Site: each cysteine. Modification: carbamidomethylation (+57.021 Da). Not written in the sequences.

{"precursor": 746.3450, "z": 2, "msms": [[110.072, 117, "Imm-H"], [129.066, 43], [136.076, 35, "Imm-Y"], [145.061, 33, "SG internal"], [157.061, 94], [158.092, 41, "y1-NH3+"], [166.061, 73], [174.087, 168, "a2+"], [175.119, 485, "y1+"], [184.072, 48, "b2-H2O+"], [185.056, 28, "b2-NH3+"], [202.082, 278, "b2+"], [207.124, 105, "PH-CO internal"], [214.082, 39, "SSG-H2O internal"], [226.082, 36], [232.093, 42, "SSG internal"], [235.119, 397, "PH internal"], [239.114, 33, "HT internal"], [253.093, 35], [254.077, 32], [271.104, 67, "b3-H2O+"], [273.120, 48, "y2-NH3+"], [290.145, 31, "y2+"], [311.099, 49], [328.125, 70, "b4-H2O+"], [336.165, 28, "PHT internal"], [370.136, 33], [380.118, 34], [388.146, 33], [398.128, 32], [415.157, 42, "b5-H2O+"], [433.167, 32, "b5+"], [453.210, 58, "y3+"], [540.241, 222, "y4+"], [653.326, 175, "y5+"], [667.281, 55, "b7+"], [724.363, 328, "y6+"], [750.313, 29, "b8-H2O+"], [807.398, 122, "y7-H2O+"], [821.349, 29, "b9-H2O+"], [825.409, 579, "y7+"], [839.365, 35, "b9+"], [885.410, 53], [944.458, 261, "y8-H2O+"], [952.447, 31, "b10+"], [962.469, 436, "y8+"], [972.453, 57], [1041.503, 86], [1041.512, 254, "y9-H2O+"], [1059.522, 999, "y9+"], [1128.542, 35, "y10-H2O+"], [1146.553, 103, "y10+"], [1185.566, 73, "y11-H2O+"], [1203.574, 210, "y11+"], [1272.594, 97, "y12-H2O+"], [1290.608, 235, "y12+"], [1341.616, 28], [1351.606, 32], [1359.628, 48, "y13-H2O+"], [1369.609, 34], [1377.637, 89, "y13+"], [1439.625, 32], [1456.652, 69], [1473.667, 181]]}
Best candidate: NSSGSPHTALSYDR - very strong
Elemental formula: C61H94N20O24
Theoretical neutral mass: 1490.6750 Da
Precursor error: +0.3 ppm
Matched intensity: 86%
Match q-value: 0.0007
Taxon: Spodoptera frugiperda
Precursor neutral mass: 1490.675 Da

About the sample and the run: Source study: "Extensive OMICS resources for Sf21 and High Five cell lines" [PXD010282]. Species in the dataset: Spodoptera frugiperda and Trichoplusia ni. Sample details: strain: Sf21; material: cells; extract: tryptic peptides, high pH reversed-phase prefractionated; method: MaxQuant Andromeda peak list, HCD FTMS. The digest was prepared with trypsin. The peak lists were processed by MaxQuant, which moves fragments of known charge to their 1+ m/z.